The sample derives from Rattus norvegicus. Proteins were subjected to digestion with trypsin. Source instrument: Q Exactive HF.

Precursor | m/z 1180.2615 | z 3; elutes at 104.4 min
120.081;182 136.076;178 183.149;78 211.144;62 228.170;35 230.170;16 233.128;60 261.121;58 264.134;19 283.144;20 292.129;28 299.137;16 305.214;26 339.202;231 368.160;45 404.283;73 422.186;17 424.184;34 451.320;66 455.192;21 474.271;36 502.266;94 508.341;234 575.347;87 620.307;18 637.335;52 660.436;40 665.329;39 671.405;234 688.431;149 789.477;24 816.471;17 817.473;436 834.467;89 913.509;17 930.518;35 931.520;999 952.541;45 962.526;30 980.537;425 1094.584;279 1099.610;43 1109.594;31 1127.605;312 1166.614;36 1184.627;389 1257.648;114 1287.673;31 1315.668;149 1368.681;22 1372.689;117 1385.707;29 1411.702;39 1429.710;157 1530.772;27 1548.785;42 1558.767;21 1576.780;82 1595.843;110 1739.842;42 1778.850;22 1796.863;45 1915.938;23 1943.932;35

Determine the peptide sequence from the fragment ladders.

Neutral mass 3537.763 Da (precursor m/z 1180.2615, 3+).

y ladder (C-terminus first), start = water + proton (19.018):
y1 451.320: +432.302 = K(+304.21)
y2 508.341: +57.021 = G
y3 671.405: +163.064 = Y
y4 834.467: +163.062 = Y
y5 931.520: +97.053 = P
y6 1094.584: +163.064 = Y
y7 1257.648: +163.064 = Y
y8 1385.707: +128.059 = Q
y10 1595.843: +210.136 = a gap (could be L/I + P, in either order)
MH+ minus the last y ion: 1942.93 = a gap, not read here

Beginning at a proton (1.007), read the b ions from the N-terminus:
b1 404.283: +403.276 = V with the terminal +304.21
b3 575.347: +171.064 = a gap (could be G + N, in either order)
b4 688.431: +113.084 = L/I
b5 817.473: +129.042 = E
b6 980.537: +163.064 = Y
b7 1127.605: +147.068 = F
b8 1184.627: +57.022 = G
b9 1315.668: +131.041 = M
b10 1372.689: +57.021 = G
b11 1429.710: +57.021 = G
b12 1576.780: +147.070 = F
b13 1739.842: +163.062 = Y
b14 1796.863: +57.021 = G
b15 1943.932: +147.069 = F

These steps get as far as (tmtpro)-V[gap 171.064]LEYFGMGGFYGF[gap 210.136]QYYPYYGK(tmtpro), leaving the gaps open. Read L as L or I.

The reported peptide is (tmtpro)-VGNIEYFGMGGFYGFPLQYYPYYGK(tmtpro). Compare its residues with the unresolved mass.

The gap of 171.064 is GN, calculated 171.064.
The gap of 210.136 is PL, calculated 210.137.
Its calculated mass is 3537.760 Da, and the precursor gives 3537.763.

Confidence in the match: confident, 99%
What each peak is: y1 +K(tmtpro) = 451.32 | y2 +G = 508.34 | y3 +Y = 671.41 | y4 +Y = 834.47 | y5 +P = 931.52 | y6 +Y = 1094.58 | y7 +Y = 1257.65 | y8 +Q = 1385.71 | y10 +PL = 1595.84 | b1 +(tmtpro)-V = 404.28 | b3 +GN = 575.35 | b4 +I = 688.43 | b5 +E = 817.47 | b6 +Y = 980.54 | b7 +F = 1127.61 | b8 +G = 1184.63 | b9 +M = 1315.67 | b10 +G = 1372.69 | b11 +G = 1429.71 | b12 +F = 1576.78 | b13 +Y = 1739.84 | b14 +G = 1796.86 | b15 +F = 1943.93 | y8-17 = 1368.68 | b6-18 = 962.53 | b7-18 = 1109.59 | b8-18 = 1166.61 | b11-18 = 1411.70 | b12-18 = 1558.77 | b14-18 = 1778.85 | a4 = 660.44 | a5 = 789.48 | a6 = 952.54 | a7 = 1099.61 | a9 = 1287.67 | a12 = 1548.79 | a15 = 1915.94 | internal PL-28 = 183.15 | internal PL = 211.14 | internal YP-28 = 233.13 | internal YP = 261.12 | internal QY-28 = 264.13 | internal QY = 292.13 | internal PLQ = 339.20 | internal YFG = 368.16 | internal YYP = 424.18 | internal QYY = 455.19 | internal PLQY = 502.27 | internal PLQYY = 665.33 | F immonium = 120.08 | Y immonium = 136.08 | intact tag = 305.21